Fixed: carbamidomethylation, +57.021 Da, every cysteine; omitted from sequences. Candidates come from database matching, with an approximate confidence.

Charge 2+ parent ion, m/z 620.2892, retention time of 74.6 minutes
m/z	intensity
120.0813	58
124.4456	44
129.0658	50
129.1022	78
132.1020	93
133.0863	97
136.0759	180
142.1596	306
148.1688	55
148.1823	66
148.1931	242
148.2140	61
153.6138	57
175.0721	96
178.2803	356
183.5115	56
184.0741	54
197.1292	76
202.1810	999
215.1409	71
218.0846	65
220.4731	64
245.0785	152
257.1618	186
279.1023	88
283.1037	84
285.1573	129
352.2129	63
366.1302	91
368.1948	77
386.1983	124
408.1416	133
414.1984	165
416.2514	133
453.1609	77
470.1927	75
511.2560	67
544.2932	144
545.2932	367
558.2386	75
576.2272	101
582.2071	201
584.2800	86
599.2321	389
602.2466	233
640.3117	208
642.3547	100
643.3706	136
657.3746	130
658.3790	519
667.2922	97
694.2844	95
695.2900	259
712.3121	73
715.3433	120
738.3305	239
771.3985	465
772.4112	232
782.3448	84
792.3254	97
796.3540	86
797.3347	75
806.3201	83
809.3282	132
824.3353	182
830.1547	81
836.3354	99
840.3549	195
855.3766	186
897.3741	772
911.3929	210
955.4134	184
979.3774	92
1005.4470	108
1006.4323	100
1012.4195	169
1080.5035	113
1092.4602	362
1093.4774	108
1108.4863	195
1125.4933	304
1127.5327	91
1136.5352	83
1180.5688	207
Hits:
* SSYDEIEGGGLL (99%)
PTMs: none
Calculated monoisotopic mass: 1238.5667 Da
Share of listed intensity explained: 44%
Cleavages seen: 9 of 11
Protein match: Protein transport protein Sec24A (SEC24A, O95486)
Residues: 261-272
Species: Homo sapiens
Peak annotations:
132.1020,y1
136.0759,imm. Y
175.0721,b2
285.1573,internal GGGL
366.1302,internal SYD
408.1416,internal YDE
416.2514,y5
453.1609,b4
470.1927,c4
545.2932,y6
582.2071,b5
599.2321,c5
642.3547,z7
643.3706,z7+H
658.3790,y7
667.2922,a6
695.2900,b6
712.3121,c6
771.3985,z8
772.4112,z8+H
806.3201,b7-H2O
824.3353,b7
840.3549,c7-H
897.3741,c8-H
955.4134,c9
1012.4195,c10
1108.4863,b11
1125.4933,c11
1136.5352,z11

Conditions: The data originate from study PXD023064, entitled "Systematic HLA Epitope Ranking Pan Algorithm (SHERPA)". Sampled organism(s): Homo sapiens. Digestion protocol: none (no protease). The instrument was Orbitrap Fusion Lumos, and the fragmentation method was EThcD.